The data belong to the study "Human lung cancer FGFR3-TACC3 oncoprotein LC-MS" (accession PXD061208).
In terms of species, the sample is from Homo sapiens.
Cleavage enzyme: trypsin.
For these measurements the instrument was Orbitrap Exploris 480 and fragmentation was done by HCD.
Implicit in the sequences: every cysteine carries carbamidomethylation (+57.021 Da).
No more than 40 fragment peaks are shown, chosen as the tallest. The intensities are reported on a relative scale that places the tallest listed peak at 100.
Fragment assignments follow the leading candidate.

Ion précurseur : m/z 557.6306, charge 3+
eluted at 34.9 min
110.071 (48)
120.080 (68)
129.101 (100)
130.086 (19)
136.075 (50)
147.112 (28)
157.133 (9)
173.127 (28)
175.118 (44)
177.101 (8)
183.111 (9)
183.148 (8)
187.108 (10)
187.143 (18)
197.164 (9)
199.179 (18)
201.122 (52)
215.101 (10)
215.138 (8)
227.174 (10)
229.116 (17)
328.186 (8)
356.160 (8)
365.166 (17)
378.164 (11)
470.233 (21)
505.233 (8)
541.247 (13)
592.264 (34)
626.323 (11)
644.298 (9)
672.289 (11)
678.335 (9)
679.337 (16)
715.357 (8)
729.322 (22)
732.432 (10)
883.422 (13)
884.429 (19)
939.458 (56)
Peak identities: 110.071 = Imm-H, 136.075 = Imm-Y, 175.118 = y1, 328.186 = internal IDV, 356.160 = y6-H2O++, 365.166 = y6++, 378.164 = internal DVY, 470.233 = y8++, 505.233 = y4, 592.264 = y5, 715.357 = y12++, 729.322 = y6, 939.458 = y8
Match: KIDVYLPLHSSQDR
Certainty: 90%
Chemical formula: C74H119N21O23
Theoretical neutral mass: 1669.8788 Da
Error: -5.3 ppm
Protein: Target of rapamycin complex 2 subunit MAPKAP1 (MAPKAP1, Q9BPZ7)
Residues: 176-189
Organism: Homo sapiens
Neutral mass: 1669.870 Da
Stretches of unproven order: K1-I2, D3-L6, P7-L8, S11-D13